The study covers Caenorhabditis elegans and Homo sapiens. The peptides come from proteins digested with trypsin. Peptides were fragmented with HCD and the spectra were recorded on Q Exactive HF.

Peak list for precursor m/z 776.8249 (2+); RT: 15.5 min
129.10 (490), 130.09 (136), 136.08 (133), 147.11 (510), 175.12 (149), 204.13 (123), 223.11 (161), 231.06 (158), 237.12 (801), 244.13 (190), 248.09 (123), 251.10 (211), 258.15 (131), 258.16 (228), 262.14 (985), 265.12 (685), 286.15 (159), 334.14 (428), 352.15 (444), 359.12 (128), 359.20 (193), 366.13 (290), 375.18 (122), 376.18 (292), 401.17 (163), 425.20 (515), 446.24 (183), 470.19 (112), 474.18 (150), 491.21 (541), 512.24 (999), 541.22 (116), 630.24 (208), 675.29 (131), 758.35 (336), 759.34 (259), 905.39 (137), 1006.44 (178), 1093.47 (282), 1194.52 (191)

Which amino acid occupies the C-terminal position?
Arginine, R.

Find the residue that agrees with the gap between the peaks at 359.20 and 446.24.
The gap equals 87.04 and corresponds to serine (S), which has a residue mass of 87.03.

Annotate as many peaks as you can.
175.12 [y1]; 231.06 [b2]; 359.12 [b3]; 359.20 [y3]; 401.17 [int SESP]; 446.24 [y4]; 630.24 [b6-H2O]; 758.35 [y7-H2O]; 759.34 [y7-NH3]; 905.39 [y8]; 1006.44 [y9]; 1093.47 [y10]; 1194.52 [y11]

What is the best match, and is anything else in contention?
DDQTSTENSESPSR [0.99]